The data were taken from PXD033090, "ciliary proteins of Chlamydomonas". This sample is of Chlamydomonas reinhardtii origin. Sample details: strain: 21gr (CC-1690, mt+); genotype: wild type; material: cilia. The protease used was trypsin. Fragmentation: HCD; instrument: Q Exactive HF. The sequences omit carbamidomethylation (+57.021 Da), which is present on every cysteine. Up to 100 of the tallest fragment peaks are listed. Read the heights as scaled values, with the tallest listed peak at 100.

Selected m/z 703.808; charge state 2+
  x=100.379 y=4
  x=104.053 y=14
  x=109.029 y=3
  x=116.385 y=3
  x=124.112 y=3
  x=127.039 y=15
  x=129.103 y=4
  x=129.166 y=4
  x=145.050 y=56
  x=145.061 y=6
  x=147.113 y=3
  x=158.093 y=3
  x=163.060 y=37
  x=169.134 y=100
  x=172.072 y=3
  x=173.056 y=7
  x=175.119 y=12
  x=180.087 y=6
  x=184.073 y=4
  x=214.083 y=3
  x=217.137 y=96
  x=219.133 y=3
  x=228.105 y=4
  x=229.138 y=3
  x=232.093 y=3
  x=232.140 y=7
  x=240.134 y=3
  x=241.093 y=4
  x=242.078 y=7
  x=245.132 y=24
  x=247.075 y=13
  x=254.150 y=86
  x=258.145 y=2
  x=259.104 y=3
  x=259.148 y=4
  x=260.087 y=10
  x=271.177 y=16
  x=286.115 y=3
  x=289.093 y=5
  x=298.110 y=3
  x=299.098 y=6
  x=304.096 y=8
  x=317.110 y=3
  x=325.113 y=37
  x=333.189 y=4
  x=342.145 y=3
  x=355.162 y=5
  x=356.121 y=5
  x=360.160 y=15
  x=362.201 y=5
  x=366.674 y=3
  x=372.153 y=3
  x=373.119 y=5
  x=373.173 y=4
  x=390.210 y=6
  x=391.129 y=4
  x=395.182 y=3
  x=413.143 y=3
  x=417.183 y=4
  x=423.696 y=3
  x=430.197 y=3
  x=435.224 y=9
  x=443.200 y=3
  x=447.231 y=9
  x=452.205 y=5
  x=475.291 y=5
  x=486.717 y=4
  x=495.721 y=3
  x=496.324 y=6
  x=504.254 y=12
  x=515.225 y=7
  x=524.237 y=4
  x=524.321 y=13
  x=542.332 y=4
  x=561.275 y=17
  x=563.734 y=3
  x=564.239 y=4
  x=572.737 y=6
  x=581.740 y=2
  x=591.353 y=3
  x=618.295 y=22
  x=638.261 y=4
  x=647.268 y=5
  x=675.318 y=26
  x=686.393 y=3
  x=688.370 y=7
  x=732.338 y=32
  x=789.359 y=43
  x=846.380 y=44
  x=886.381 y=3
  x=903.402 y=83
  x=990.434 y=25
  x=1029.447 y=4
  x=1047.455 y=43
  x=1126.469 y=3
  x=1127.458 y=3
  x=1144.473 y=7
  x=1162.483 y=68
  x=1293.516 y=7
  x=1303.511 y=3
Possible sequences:
1. LMDGSGGGGGGGGGGTGR (confidence 99%)
Mods: none
Elemental formula: C52H87N21O23S
Calculated monoisotopic mass: 1405.6004 Da
Explained intensity: 59%
Neutral mass: 1405.601 Da
Marked peaks:
| m/z | ion |
|---|---|
| 217.137 | a2 |
| 903.402 | y13 |
| 1162.483 | y16 |
| 846.380 | y12 |
| 1047.455 | y15 |
| 789.359 | y11 |
| 732.338 | y10 |
| 675.318 | y9 |
| 990.434 | y14 |
| 245.132 | b2 |
| 618.295 | y8 |
| 561.275 | y7 |
| 360.160 | b3 |
| 104.053 | immonium M |
| 247.075 | int(MD) |
| 175.119 | y1 |
| 504.254 | y6 |
| 260.087 | int(DGS) |
| 447.231 | y5 |
| 304.096 | int(MDG) |
| 1293.516 | y17 |
| 1144.473 | y16-H2O |
| 232.140 | y2 |
| 173.056 | int(DG) |
| 515.225 | y15-H2O++ |
| 242.078 | int(DGS-H2O) |
| 572.737 | y16-H2O++ |
| 145.061 | int(GS) |
| 390.210 | y4 |
| 452.205 | y13++ |
| 647.268 | y17++ |
| 1029.447 | y15-H2O |
| 391.129 | int(MDGS) |
| 524.237 | y15++ |
| 638.261 | y17-H2O++ |
| 486.717 | y14-H2O++ |
| 333.189 | y3 |
| 417.183 | b4 |
| 886.381 | y13-NH3 |
| 423.696 | y12++ |
| 395.182 | y11++ |
| 317.110 | int(DGSG) |
| 259.104 | int(GSGG) |
| 443.200 | y13-H2O++ |
| 172.072 | int(GGG) |
| 158.093 | y1-NH3 |
| 342.145 | b3-H2O |
| 495.721 | y14++ |
| 366.674 | y10++ |
| 581.740 | y16++ |